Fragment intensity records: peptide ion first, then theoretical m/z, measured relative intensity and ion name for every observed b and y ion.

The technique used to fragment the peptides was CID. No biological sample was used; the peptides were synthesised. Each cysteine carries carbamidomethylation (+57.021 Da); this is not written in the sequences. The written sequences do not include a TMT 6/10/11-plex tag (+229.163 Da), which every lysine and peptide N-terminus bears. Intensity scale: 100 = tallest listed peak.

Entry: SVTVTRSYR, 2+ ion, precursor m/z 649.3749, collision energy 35
317.202 21 b1
338.182 11 y2
416.271 17 b2
425.214 22 y3
437.271 16 b6²⁺
441.743 5 y7²⁺
480.787 11 b7²⁺
491.277 5 y8²⁺
517.318 19 b3
562.319 84 b8²⁺
581.315 17 y4
616.387 100 b4
682.363 6 y5
717.434 49 b5
781.432 8 y6
873.536 17 b6
882.479 19 y7
960.568 5 b7
981.548 13 y8
1123.631 48 b8

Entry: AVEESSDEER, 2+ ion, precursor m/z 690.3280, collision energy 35
301.207 6 b1
304.162 23 y2
361.651 1 y6²⁺
400.276 8 b2
433.204 22 y3
490.694 1 y8²⁺
529.318 14 b3
540.228 1 y9²⁺
548.231 4 y4
635.263 5 y5
658.361 100 b4
722.295 11 y6
745.393 5 b5
832.425 4 b6
851.338 10 y7
947.452 45 b7
980.380 9 y8
1076.495 28 b8
1079.449 7 y9
1205.537 14 b9

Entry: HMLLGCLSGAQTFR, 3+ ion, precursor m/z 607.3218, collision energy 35
175.119 4 y1
212.121 1 y3²⁺
306.180 4 b3²⁺
311.669 1 y5²⁺
322.187 8 y2
362.723 11 b4²⁺
367.229 4 b1
383.696 6 y7²⁺
391.233 13 b5²⁺
423.235 15 y3
440.238 9 y8²⁺
471.249 67 b6²⁺
498.270 12 b2
520.253 8 y9²⁺
527.791 66 b7²⁺
548.764 9 y10²⁺
551.294 23 y4
571.307 82 b8²⁺
599.817 14 b9²⁺
611.354 7 b3
622.331 14 y5
635.336 32 b10²⁺
661.848 4 y12²⁺
679.352 59 y6
699.365 28 b11²⁺
724.438 19 b4
727.368 8 y13²⁺
749.889 17 b12²⁺
766.384 100 y7
781.459 12 b5
823.423 32 b13²⁺
879.468 20 y8
941.490 8 b6
1039.499 4 y9
1054.574 6 b7
1096.520 7 y10

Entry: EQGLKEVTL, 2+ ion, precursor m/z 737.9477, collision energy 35
359.213 10 b1
487.271 9 b2
507.821 15 b5²⁺
544.293 5 b3
558.845 5 y8²⁺
572.342 100 b6²⁺
621.877 92 b7²⁺
657.377 8 b4
672.400 60 b8²⁺
818.518 8 y5
931.603 3 y6
988.624 13 y7
1014.635 2 b5
1116.683 11 y8
1143.677 2 b6